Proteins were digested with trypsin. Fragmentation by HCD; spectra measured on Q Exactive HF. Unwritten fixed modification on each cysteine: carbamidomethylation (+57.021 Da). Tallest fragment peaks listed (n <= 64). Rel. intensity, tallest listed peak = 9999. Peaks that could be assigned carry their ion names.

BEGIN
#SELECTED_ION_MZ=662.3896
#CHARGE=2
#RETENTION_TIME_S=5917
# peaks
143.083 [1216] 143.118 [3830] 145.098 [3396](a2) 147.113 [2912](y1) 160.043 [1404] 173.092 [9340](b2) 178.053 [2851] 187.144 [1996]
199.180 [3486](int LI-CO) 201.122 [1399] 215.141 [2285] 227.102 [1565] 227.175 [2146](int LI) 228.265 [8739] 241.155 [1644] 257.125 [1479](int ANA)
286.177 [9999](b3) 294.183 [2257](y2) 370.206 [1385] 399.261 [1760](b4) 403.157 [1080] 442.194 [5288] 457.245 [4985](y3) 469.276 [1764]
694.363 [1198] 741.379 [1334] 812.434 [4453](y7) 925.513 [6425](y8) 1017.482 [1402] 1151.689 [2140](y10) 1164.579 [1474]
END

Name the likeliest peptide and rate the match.
TALILANAVYFK (secure, 99%)

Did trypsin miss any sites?
None.